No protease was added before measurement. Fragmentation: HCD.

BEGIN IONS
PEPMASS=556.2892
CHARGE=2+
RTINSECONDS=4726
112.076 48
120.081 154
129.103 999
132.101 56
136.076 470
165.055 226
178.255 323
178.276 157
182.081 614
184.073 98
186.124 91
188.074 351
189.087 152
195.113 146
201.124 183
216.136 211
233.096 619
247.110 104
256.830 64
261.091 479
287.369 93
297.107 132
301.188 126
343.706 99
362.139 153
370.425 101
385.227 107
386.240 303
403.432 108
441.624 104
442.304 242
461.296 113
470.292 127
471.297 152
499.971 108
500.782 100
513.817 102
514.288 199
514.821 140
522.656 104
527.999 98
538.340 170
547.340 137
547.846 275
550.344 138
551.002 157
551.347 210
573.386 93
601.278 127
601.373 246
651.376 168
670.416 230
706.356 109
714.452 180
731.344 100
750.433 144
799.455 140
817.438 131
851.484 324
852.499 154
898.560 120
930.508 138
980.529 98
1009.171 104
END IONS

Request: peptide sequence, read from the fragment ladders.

Precursor m/z 556.2892, charge 2+, neutral mass 1110.564 Da.

The y-ion series, read from the C-terminus, with a start of 19.018 (water plus a proton):
y1 182.081: +163.063 = Y
y2 297.107: +115.026 = D
y? 651.376: +354.269 = a gap that this step does not resolve
y? 750.433: +99.057 = V
y? 851.484: +101.051 = T
y? 980.529: +129.045 = E
The gap from the last y ion to the whole peptide (MH+) is 131.04, which corresponds to M

b ladder (N-terminus first), start = proton (1.007):
b2 261.091: +260.084 = possibly E + M
b3 362.139: +101.048 = T
b? 930.508: +568.369 = a gap that this step does not resolve
End of the b ladder to MH+ - H2O: 163.05 = Y

Combined: METV{354.269}DY. These steps give only the mass of each gap.

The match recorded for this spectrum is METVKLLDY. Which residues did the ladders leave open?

354.269: KLL, 354.263 by calculation
Total: 1110.563 Da calculated, 1110.564 Da from the precursor.

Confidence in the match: 99%
Ions assigned: y1+ 182.081 | y2+ 297.107 | y5+ 651.376 | y6+ 750.433 | y7+ 851.484 | y8+ 980.529 | b2+ 261.091 | b3+ 362.139 | b8+ 930.508 | a2+ 233.096 | int. TVKL 442.304 | imm. Y 136.076